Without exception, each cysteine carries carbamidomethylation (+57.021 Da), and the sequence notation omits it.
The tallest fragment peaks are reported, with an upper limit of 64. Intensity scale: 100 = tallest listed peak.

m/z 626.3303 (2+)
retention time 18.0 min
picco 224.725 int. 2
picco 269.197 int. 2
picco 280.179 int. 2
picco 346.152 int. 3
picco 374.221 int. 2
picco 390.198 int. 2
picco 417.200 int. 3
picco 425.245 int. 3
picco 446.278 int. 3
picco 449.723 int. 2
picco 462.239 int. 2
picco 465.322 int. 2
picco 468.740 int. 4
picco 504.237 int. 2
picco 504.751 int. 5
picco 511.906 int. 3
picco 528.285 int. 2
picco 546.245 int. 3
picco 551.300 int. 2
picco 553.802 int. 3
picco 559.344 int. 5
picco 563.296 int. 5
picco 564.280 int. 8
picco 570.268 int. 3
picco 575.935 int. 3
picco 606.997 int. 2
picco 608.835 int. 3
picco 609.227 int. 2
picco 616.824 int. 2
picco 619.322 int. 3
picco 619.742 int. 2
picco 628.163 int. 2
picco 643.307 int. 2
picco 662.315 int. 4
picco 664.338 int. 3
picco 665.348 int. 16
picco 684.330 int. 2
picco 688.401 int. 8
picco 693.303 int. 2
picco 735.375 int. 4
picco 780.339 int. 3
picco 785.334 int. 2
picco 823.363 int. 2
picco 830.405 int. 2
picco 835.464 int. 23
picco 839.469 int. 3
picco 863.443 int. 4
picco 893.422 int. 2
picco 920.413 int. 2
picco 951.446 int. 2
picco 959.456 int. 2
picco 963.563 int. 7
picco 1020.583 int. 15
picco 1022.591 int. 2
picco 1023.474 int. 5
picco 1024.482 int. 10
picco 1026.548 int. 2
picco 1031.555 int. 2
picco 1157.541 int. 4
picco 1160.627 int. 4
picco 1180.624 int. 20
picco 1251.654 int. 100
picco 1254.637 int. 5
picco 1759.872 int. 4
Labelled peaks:
446.278: y_4
280.179: y_5++ +I
688.401: y_6 +E
835.464: y_7 +F
963.563: y_8 +K
1020.583: y_9 +G
1180.624: y_10 +C
693.303: b_6
893.422: b_8 +IS
546.245: b_5-H2O
1251.654: precursor
346.152: internal CGK
Peptide call: ACGKFEISAIR
Confidence: 0.99
Modified residues: only the fixed ones; Chemical formula: C54H90N16O16S; Theoretical neutral mass: 1250.6441 Da; Intensity explained: 53%; Backbone bonds with an ion: 8 of 10; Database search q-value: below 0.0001; Source protein: Phosphopentomutase (PGM2, Q96G03); Organism: Homo sapiens
Likely co-fragmented peptide: LICQATGFSPR, 2+, precursor 625.32. Ions: y_5 563.296, y_6 664.338, y_7 735.375, y_8 863.443, y_9 1023.474

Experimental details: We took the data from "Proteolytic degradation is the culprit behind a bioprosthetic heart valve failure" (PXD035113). Derived from Homo sapiens. The sample was digested using trypsin. Acquired on maXis.